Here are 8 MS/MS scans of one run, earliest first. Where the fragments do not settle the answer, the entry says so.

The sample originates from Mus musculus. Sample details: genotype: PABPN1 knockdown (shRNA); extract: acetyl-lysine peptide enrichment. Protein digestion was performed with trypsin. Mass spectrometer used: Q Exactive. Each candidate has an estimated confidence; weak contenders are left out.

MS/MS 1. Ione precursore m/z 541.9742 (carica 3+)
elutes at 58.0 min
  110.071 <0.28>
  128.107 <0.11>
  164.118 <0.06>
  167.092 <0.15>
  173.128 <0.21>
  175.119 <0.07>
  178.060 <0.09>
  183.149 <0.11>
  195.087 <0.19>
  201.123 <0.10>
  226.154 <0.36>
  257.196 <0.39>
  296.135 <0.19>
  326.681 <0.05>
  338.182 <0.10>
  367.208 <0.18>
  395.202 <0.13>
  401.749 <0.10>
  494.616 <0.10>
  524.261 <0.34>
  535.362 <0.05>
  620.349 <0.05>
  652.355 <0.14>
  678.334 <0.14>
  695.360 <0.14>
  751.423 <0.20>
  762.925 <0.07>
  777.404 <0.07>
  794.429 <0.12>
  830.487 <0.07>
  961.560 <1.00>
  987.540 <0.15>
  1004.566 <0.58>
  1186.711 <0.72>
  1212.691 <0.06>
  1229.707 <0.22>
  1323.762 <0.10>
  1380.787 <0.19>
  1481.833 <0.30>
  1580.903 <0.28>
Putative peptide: VTGHPKPIVK(+43.01)WYR
Confidence: good
Assigned peaks:
  110.071 <0.28> (imm(H))
  128.107 <0.11> (?)
  164.118 <0.06> (?)
  167.092 <0.15> (?)
  173.128 <0.21> (a2)
  175.119 <0.07> (y1)
  178.060 <0.09> (?)
  183.149 <0.11> (?)
  195.087 <0.19> (?)
  201.123 <0.10> (b2)
  226.154 <0.36> (?)
  257.196 <0.39> (?)
  296.135 <0.19> (TGH internal)
  326.681 <0.05> (?)
  338.182 <0.10> (y2)
  367.208 <0.18> (a4)
  395.202 <0.13> (b4)
  401.749 <0.10> (?)
  494.616 <0.10> (?)
  524.261 <0.34> (y3)
  535.362 <0.05> (PKPIV internal)
  620.349 <0.05> (b6)
  652.355 <0.14> (?)
  678.334 <0.14> (y4-NH3)
  695.360 <0.14> (y4)
  751.423 <0.20> (?)
  762.925 <0.07> (y12++)
  777.404 <0.07> (y5-NH3)
  794.429 <0.12> (y5)
  830.487 <0.07> (b8)
  961.560 <1.00> (?)
  987.540 <0.15> (y7-NH3)
  1004.566 <0.58> (y7)
  1186.711 <0.72> (?)
  1212.691 <0.06> (y9-NH3)
  1229.707 <0.22> (y9)
  1323.762 <0.10> (?)
  1380.787 <0.19> (?)
  1481.833 <0.30> (?)
  1580.903 <0.28> (?)

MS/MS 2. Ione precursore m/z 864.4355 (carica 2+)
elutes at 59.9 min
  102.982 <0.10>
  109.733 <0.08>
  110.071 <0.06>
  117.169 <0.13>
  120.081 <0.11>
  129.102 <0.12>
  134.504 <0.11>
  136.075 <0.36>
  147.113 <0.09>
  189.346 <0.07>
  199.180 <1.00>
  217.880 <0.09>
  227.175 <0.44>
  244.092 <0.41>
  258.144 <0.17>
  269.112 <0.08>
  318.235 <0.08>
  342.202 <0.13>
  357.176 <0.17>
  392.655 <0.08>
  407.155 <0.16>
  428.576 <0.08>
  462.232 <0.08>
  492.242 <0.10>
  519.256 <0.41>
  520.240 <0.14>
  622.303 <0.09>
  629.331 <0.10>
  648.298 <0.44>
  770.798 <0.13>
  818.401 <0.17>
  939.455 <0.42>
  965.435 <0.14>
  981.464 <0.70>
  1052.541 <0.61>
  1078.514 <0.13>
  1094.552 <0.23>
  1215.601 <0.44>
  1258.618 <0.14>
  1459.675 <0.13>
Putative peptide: ILDQYLYK(+42.01)EGWEK with an M+1 precursor
Confidence: firm
Assigned peaks:
  102.982 <0.10> (?)
  109.733 <0.08> (?)
  110.071 <0.06> (?)
  117.169 <0.13> (?)
  120.081 <0.11> (?)
  129.102 <0.12> (y1-H2O)
  134.504 <0.11> (?)
  136.075 <0.36> (imm(Y))
  147.113 <0.09> (y1)
  189.346 <0.07> (?)
  199.180 <1.00> (a2)
  217.880 <0.09> (?)
  227.175 <0.44> (b2)
  244.092 <0.41> (DQ internal)
  258.144 <0.17> (y2-H2O)
  269.112 <0.08> (?)
  318.235 <0.08> (?)
  342.202 <0.13> (b3)
  357.176 <0.17> (LDQ internal)
  392.655 <0.08> (?)
  407.155 <0.16> (DQY internal)
  428.576 <0.08> (?)
  462.232 <0.08> (y3)
  492.242 <0.10> (?)
  519.256 <0.41> (y4)
  520.240 <0.14> (LDQY internal)
  622.303 <0.09> (?)
  629.331 <0.10> (?)
  648.298 <0.44> (y5)
  770.798 <0.13> (?)
  818.401 <0.17> (y6)
  939.455 <0.42> (?)
  965.435 <0.14> (?)
  981.464 <0.70> (y7)
  1052.541 <0.61> (?)
  1078.514 <0.13> (?)
  1094.552 <0.23> (y8)
  1215.601 <0.44> (?)
  1258.618 <0.14> (?)
  1459.675 <0.13> (?)

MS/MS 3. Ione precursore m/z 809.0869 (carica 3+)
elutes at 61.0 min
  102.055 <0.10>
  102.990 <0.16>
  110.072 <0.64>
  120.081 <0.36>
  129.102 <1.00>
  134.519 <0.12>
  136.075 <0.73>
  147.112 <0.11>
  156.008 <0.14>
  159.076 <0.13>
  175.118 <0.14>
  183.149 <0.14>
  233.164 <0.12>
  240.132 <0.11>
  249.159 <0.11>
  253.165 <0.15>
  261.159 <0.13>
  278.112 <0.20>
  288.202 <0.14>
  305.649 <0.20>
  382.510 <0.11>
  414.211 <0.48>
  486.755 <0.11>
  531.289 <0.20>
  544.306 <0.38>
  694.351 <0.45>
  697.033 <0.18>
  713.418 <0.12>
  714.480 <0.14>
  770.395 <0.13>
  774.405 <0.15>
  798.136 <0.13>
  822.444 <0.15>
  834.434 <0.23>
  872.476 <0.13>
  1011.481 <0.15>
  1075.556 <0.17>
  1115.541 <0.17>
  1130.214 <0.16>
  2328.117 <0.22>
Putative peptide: IYHTSIK(+42.01)PLEQSYKYNELR with an M+1 precursor
Confidence: good
Assigned peaks:
  102.055 <0.10> (imm(E))
  102.990 <0.16> (?)
  110.072 <0.64> (imm(H))
  120.081 <0.36> (?)
  129.102 <1.00> (?)
  134.519 <0.12> (?)
  136.075 <0.73> (imm(Y))
  147.112 <0.11> (?)
  156.008 <0.14> (?)
  159.076 <0.13> (?)
  175.118 <0.14> (y1)
  183.149 <0.14> (?)
  233.164 <0.12> (?)
  240.132 <0.11> (?)
  249.159 <0.11> (a2)
  253.165 <0.15> (?)
  261.159 <0.13> (?)
  278.112 <0.20> (?)
  288.202 <0.14> (y2)
  305.649 <0.20> (?)
  382.510 <0.11> (?)
  414.211 <0.48> (b3)
  486.755 <0.11> (?)
  531.289 <0.20> (y4)
  544.306 <0.38> (?)
  694.351 <0.45> (y5)
  697.033 <0.18> (?)
  713.418 <0.12> (?)
  714.480 <0.14> (?)
  770.395 <0.13> (y12++)
  774.405 <0.15> (?)
  798.136 <0.13> (?)
  822.444 <0.15> (y6)
  834.434 <0.23> (?)
  872.476 <0.13> (?)
  1011.481 <0.15> (?)
  1075.556 <0.17> (?)
  1115.541 <0.17> (?)
  1130.214 <0.16> (?)
  2328.117 <0.22> (?)

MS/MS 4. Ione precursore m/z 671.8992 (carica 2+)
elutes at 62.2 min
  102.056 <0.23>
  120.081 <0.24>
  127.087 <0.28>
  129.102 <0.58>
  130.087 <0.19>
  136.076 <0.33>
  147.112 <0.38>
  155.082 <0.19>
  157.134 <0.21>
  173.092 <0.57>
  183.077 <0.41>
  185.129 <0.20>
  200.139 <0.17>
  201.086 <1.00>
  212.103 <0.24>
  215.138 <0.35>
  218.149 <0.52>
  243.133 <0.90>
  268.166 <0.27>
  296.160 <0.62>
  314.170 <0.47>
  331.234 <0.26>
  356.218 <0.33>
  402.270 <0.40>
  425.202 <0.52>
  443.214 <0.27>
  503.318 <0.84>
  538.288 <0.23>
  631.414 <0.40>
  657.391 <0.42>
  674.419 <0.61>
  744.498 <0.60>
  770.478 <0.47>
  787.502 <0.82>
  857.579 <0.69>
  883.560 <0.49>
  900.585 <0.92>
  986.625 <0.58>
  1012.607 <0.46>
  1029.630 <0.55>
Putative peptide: EALELLK(+43.01)TAIAK
Confidence: good
Assigned peaks:
  102.056 <0.23> (a1)
  120.081 <0.24> (?)
  127.087 <0.28> (?)
  129.102 <0.58> (y1-H2O)
  130.087 <0.19> (y1-NH3)
  136.076 <0.33> (?)
  147.112 <0.38> (y1)
  155.082 <0.19> (?)
  157.134 <0.21> (AL-CO internal)
  173.092 <0.57> (a2)
  183.077 <0.41> (b2-H2O)
  185.129 <0.20> (AL internal)
  200.139 <0.17> (y2-H2O)
  201.086 <1.00> (b2)
  212.103 <0.24> (?)
  215.138 <0.35> (LE-CO internal)
  218.149 <0.52> (y2)
  243.133 <0.90> (LE internal)
  268.166 <0.27> (?)
  296.160 <0.62> (b3-H2O)
  314.170 <0.47> (b3)
  331.234 <0.26> (y3)
  356.218 <0.33> (LEL internal)
  402.270 <0.40> (y4)
  425.202 <0.52> (b4-H2O)
  443.214 <0.27> (b4)
  503.318 <0.84> (y5)
  538.288 <0.23> (b5-H2O)
  631.414 <0.40> (?)
  657.391 <0.42> (y6-NH3)
  674.419 <0.61> (y6)
  744.498 <0.60> (?)
  770.478 <0.47> (y7-NH3)
  787.502 <0.82> (y7)
  857.579 <0.69> (?)
  883.560 <0.49> (y8-NH3)
  900.585 <0.92> (y8)
  986.625 <0.58> (?)
  1012.607 <0.46> (y9-NH3)
  1029.630 <0.55> (y9)

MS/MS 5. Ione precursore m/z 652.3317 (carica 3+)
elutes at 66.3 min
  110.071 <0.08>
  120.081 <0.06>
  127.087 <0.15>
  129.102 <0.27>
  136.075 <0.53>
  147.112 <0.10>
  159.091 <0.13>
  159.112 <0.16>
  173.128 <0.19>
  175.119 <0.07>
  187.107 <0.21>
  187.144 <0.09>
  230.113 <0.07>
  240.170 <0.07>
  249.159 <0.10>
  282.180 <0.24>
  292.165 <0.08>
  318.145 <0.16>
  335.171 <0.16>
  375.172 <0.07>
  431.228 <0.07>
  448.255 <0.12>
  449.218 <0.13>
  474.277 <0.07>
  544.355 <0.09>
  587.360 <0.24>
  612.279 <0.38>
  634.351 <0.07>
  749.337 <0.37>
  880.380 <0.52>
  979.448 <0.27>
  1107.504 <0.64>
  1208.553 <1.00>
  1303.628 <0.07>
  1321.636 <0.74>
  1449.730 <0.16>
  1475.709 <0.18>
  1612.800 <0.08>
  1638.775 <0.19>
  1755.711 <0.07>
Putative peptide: VSIYK(+42.01)LTGAVMHYGNMK with an M+1 precursor
Confidence: firm
Assigned peaks:
  110.071 <0.08> (imm(H))
  120.081 <0.06> (?)
  127.087 <0.15> (?)
  129.102 <0.27> (y1-H2O)
  136.075 <0.53> (imm(Y))
  147.112 <0.10> (y1)
  159.091 <0.13> (?)
  159.112 <0.16> (a2)
  173.128 <0.19> (?)
  175.119 <0.07> (?)
  187.107 <0.21> (b2)
  187.144 <0.09> (?)
  230.113 <0.07> (TGA internal)
  240.170 <0.07> (?)
  249.159 <0.10> (?)
  282.180 <0.24> (b3-H2O)
  292.165 <0.08> (?)
  318.145 <0.16> (?)
  335.171 <0.16> (?)
  375.172 <0.07> (y6++)
  431.228 <0.07> (?)
  448.255 <0.12> (?)
  449.218 <0.13> (y4)
  474.277 <0.07> (?)
  544.355 <0.09> (?)
  587.360 <0.24> (?)
  612.279 <0.38> (y5)
  634.351 <0.07> (?)
  749.337 <0.37> (y6)
  880.380 <0.52> (y7)
  979.448 <0.27> (y8)
  1107.504 <0.64> (y10)
  1208.553 <1.00> (y11)
  1303.628 <0.07> (y12-H2O)
  1321.636 <0.74> (y12)
  1449.730 <0.16> (?)
  1475.709 <0.18> (?)
  1612.800 <0.08> (?)
  1638.775 <0.19> (?)
  1755.711 <0.07> (?)

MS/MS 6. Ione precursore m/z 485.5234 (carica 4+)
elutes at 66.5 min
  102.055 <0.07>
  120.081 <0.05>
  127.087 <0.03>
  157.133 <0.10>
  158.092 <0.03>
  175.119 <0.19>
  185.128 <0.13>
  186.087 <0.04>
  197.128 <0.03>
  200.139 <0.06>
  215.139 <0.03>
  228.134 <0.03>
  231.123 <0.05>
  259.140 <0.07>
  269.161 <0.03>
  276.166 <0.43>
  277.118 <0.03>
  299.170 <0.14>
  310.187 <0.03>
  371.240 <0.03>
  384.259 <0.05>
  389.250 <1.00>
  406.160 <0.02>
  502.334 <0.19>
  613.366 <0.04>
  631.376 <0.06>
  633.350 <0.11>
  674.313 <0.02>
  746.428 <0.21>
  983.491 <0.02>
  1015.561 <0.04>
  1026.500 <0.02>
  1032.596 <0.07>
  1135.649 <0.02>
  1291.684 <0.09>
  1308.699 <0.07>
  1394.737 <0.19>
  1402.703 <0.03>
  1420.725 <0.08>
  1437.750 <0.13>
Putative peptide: LANLSKHPK(+43.01)FEEILTR
Confidence: fair
Other contenders: LANLSK(+43.01)HPKFEEILTR - speculative
Assigned peaks for the first candidate:
  102.055 <0.07> (imm(E))
  120.081 <0.05> (imm(F))
  127.087 <0.03> (?)
  157.133 <0.10> (a2)
  158.092 <0.03> (y1-NH3)
  175.119 <0.19> (y1)
  185.128 <0.13> (b2)
  186.087 <0.04> (AN internal)
  197.128 <0.03> (LT-H2O internal)
  200.139 <0.06> (NL-CO internal)
  215.139 <0.03> (LT internal)
  228.134 <0.03> (NL internal)
  231.123 <0.05> (?)
  259.140 <0.07> (y2-NH3)
  269.161 <0.03> (PK(+43.01) internal)
  276.166 <0.43> (y2)
  277.118 <0.03> (FE internal)
  299.170 <0.14> (b3)
  310.187 <0.03> (?)
  371.240 <0.03> (y3-H2O)
  384.259 <0.05> (?)
  389.250 <1.00> (y3)
  406.160 <0.02> (FEE internal)
  502.334 <0.19> (y4)
  613.366 <0.04> (y5-H2O)
  631.376 <0.06> (y5)
  633.350 <0.11> (?)
  674.313 <0.02> (PK(+43.01)FEE internal)
  746.428 <0.21> (b7-H2O)
  983.491 <0.02> (?)
  1015.561 <0.04> (b9-NH3)
  1026.500 <0.02> (?)
  1032.596 <0.07> (b9)
  1135.649 <0.02> (?)
  1291.684 <0.09> (b11-NH3)
  1308.699 <0.07> (b11)
  1394.737 <0.19> (?)
  1402.703 <0.03> (?)
  1420.725 <0.08> (b12-NH3)
  1437.750 <0.13> (b12)

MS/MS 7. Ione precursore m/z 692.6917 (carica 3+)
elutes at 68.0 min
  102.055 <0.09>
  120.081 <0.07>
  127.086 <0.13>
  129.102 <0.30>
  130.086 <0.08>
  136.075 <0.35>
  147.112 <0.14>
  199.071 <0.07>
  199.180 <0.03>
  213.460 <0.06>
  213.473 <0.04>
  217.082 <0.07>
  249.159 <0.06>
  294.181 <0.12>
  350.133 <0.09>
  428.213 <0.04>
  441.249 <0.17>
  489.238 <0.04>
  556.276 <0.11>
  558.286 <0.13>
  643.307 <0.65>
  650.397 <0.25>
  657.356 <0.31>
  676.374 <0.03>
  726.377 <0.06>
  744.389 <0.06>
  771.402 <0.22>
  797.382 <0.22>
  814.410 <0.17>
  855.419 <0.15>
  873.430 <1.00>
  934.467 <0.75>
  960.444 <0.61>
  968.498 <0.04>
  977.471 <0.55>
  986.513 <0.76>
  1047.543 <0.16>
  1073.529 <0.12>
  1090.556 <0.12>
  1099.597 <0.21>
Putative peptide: KTQEAVSELIYK(+43.01)SDFFK
Confidence: good
Assigned peaks:
  102.055 <0.09> (imm(E))
  120.081 <0.07> (imm(F))
  127.086 <0.13> (?)
  129.102 <0.30> (y1-H2O)
  130.086 <0.08> (y1-NH3)
  136.075 <0.35> (imm(Y))
  147.112 <0.14> (y1)
  199.071 <0.07> (SE-H2O internal)
  199.180 <0.03> (?)
  213.460 <0.06> (?)
  213.473 <0.04> (?)
  217.082 <0.07> (SE internal)
  249.159 <0.06> (?)
  294.181 <0.12> (y2)
  350.133 <0.09> (SDF internal)
  428.213 <0.04> (b8-H2O++)
  441.249 <0.17> (y3)
  489.238 <0.04> (y7++)
  556.276 <0.11> (y4)
  558.286 <0.13> (b5)
  643.307 <0.65> (y5)
  650.397 <0.25> (?)
  657.356 <0.31> (b6)
  676.374 <0.03> (?)
  726.377 <0.06> (b7-H2O)
  744.389 <0.06> (b7)
  771.402 <0.22> (?)
  797.382 <0.22> (y6-NH3)
  814.410 <0.17> (y6)
  855.419 <0.15> (b8-H2O)
  873.430 <1.00> (b8)
  934.467 <0.75> (?)
  960.444 <0.61> (y7-NH3)
  968.498 <0.04> (b9-H2O)
  977.471 <0.55> (y7)
  986.513 <0.76> (b9)
  1047.543 <0.16> (?)
  1073.529 <0.12> (y8-NH3)
  1090.556 <0.12> (y8)
  1099.597 <0.21> (b10)

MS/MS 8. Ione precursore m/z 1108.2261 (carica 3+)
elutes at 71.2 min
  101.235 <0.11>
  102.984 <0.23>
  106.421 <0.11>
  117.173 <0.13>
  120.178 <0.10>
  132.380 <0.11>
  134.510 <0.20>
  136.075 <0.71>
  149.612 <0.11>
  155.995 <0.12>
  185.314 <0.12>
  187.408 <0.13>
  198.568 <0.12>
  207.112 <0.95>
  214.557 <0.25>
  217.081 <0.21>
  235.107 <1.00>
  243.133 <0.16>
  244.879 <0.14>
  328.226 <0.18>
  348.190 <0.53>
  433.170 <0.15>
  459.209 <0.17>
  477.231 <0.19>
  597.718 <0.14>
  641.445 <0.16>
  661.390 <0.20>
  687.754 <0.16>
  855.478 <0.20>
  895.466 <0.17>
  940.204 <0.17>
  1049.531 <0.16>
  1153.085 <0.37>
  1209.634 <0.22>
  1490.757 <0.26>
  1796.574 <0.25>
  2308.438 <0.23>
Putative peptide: AYLESEVAISEELVQ(+0.98)K(+42.01)YSNSALGHVNSTIK
Confidence: speculative
Other contenders: AYLESEVAISEELVQK(+42.01)YSNSALGHVNSTIK with an M+1 precursor - speculative
Assigned peaks for the first candidate:
  101.235 <0.11> (?)
  102.984 <0.23> (?)
  106.421 <0.11> (?)
  117.173 <0.13> (?)
  120.178 <0.10> (?)
  132.380 <0.11> (?)
  134.510 <0.20> (?)
  136.075 <0.71> (imm(Y))
  149.612 <0.11> (?)
  155.995 <0.12> (?)
  185.314 <0.12> (?)
  187.408 <0.13> (?)
  198.568 <0.12> (?)
  207.112 <0.95> (a2)
  214.557 <0.25> (?)
  217.081 <0.21> (ES internal)
  235.107 <1.00> (b2)
  243.133 <0.16> (LE internal)
  244.879 <0.14> (?)
  328.226 <0.18> (?)
  348.190 <0.53> (b3)
  433.170 <0.15> (?)
  459.209 <0.17> (LESE internal)
  477.231 <0.19> (b4)
  597.718 <0.14> (?)
  641.445 <0.16> (?)
  661.390 <0.20> (y6)
  687.754 <0.16> (?)
  855.478 <0.20> (y8)
  895.466 <0.17> (y16++)
  940.204 <0.17> (?)
  1049.531 <0.16> (?)
  1153.085 <0.37> (?)
  1209.634 <0.22> (?)
  1490.757 <0.26> (y14)
  1796.574 <0.25> (?)
  2308.438 <0.23> (?)